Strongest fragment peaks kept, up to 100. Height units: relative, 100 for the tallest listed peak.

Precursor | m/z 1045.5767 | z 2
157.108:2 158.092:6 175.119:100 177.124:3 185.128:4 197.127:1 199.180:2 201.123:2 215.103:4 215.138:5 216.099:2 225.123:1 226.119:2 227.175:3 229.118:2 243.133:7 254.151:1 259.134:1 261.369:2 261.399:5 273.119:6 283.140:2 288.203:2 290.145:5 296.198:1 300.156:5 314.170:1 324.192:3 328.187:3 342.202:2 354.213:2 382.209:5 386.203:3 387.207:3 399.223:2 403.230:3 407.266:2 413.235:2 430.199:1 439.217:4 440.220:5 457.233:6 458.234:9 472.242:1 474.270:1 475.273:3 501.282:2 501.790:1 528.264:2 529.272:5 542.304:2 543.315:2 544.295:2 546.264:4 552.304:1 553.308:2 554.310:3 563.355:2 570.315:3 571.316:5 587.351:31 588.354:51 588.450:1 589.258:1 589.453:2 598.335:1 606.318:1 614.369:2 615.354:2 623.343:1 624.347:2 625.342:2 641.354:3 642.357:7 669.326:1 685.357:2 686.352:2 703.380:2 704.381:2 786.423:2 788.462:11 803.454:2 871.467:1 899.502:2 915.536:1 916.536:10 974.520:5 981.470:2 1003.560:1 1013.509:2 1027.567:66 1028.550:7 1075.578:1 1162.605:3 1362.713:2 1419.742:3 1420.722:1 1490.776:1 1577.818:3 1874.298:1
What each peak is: 175.119 y1, 606.318 y6, 974.520 y10, 1075.578 y11, 1162.605 y12, 1362.713 y14, 1419.742 y15, 1490.776 y16, 1577.818 y17, 227.175 b2, 157.108 y1-18, 158.092 y1-17, 199.180 a2, 216.099 internal SAG, 399.223 internal ISTP
Peptide: LLASQSAGSISTPASITSAATR, probability 0.90
Modified residues: none
Formula: C87H152N26O33
Share of listed intensity explained: 26%
Organism: Chlamydomonas reinhardtii
Residues whose order the peaks leave open: A3-Q5, S9-I10, P13-I16, T17-T21

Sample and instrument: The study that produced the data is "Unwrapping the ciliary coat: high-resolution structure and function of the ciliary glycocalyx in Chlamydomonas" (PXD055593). Sample source (organism): Chlamydomonas reinhardtii. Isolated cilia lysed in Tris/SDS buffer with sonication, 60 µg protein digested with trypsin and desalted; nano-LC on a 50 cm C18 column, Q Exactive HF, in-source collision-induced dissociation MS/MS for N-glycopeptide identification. Recorded for this sample: strain: M32; genotype: wild type; material: isolated cilia. Protein cleavage by trypsin. Measured on Q Exactive HF (HCD).